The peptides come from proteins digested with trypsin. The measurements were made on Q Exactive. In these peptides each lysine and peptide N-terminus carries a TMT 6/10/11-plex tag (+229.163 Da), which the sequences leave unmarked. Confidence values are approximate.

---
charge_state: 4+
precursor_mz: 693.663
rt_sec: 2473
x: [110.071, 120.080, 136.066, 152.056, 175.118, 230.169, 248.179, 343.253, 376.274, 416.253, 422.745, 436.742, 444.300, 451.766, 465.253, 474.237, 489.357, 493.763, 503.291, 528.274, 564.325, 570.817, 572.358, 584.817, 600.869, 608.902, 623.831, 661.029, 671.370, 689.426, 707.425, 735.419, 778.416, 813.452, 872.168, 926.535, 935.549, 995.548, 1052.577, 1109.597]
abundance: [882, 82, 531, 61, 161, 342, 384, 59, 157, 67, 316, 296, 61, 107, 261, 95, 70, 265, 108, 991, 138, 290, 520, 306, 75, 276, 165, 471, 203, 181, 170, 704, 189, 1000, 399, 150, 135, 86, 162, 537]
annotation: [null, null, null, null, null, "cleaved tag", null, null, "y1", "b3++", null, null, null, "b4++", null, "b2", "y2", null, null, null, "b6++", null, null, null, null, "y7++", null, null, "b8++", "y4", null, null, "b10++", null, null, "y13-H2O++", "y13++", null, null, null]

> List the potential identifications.
EDKAPQVDVDKAVAELK (0.99)

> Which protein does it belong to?
Glycine--tRNA ligase (GARS1, P41250), residues 83 to 99.

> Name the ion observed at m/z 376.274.
The identity of the m/z 376.274 peak is y1: the last residue (K), charge 1+.

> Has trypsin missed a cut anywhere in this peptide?
2 skipped, after K3 and K11.

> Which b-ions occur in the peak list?
b2, b3, b4, b6, b8 and b10.